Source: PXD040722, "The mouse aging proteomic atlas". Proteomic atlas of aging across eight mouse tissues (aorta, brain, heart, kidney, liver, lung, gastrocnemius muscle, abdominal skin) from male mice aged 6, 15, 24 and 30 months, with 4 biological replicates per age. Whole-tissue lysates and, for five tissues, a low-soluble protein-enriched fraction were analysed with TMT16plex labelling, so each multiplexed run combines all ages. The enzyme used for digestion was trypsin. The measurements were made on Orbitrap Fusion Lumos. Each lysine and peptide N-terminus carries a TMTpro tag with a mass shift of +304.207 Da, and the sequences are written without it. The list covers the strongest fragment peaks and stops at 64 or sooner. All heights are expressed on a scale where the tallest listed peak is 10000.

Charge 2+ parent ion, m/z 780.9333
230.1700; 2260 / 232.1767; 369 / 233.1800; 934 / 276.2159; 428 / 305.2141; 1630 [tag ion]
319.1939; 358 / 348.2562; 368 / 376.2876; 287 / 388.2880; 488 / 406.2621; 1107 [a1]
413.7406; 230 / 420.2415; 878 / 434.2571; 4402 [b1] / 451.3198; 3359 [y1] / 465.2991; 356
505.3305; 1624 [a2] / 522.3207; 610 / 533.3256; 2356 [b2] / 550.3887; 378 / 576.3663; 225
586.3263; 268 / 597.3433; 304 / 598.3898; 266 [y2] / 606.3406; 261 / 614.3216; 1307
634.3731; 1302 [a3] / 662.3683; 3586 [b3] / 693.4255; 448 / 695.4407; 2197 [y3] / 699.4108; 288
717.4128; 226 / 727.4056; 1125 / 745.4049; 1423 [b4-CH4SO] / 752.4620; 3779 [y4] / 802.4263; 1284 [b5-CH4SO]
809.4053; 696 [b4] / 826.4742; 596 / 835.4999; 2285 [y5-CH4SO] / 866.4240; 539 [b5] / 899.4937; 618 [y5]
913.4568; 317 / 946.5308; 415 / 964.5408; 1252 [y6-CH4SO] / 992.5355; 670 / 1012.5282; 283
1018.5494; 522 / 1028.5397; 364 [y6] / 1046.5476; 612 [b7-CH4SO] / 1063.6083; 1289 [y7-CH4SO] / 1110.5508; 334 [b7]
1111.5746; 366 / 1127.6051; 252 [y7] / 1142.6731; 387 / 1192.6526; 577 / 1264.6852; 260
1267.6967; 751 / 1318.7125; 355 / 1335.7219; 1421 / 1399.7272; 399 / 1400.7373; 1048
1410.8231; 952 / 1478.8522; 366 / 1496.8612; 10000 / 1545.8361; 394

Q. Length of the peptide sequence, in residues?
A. The peptide is 8 residues long.

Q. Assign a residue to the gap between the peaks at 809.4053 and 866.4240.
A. Spacing 57.0187 -> glycine (G), residue mass 57.0215.

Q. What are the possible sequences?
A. EVEM[Oxidation]GPFK (confidence 0.99)

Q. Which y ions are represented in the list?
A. y1, y2, y3, y4, y5, y6 and y7.

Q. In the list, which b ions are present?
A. b1, b2, b3, b4, b5 and b7.